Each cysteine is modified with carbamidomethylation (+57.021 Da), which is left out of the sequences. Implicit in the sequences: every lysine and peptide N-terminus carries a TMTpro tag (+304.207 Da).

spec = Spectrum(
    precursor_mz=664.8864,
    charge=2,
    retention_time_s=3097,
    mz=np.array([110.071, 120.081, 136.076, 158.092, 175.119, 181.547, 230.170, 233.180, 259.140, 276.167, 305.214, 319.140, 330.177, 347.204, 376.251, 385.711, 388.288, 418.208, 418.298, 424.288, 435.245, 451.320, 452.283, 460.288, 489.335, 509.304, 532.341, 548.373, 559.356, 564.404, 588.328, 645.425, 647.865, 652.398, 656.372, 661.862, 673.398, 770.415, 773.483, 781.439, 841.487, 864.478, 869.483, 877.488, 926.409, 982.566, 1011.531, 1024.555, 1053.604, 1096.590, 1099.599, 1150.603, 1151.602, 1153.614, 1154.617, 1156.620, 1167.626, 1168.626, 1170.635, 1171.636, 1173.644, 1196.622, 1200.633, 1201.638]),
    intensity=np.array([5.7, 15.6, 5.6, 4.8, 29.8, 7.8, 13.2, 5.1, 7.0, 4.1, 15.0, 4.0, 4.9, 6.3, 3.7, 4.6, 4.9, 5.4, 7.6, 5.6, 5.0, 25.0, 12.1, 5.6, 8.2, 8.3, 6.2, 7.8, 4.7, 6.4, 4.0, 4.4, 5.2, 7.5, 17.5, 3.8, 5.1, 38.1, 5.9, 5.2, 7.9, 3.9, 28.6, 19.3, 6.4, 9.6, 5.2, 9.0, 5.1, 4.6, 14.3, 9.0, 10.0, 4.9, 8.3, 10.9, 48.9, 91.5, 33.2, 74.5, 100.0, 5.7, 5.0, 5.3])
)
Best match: FGFNVIATR 0.99
Mods: only the fixed ones
Precursor error: +0.7 ppm
Share of listed intensity explained: 30%
Bond coverage: 8 of 8
Protein's organism: Mus musculus
Observed mass: 1327.758 Da
Cleavage: one end was not made by the enzyme
Fragment annotation:
120.081,imm F
158.092,y1-NH3
175.119,y1
259.140,y2-NH3
276.167,y2
305.214,tag ion
319.140,int GFN
330.177,y3-NH3
347.204,y3
418.208,int GFNV
424.288,a1
452.283,b1
460.288,y4
509.304,b2
559.356,y5
656.372,b3
673.398,y6
770.415,b4
841.487,a5
869.483,b5
877.488,y8
982.566,b6
1053.604,b7

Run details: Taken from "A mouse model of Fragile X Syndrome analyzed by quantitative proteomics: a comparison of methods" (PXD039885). Sampled organism(s): Mus musculus. Digestion: trypsin. Mass spectrometer Orbitrap Eclipse, fragmentation HCD.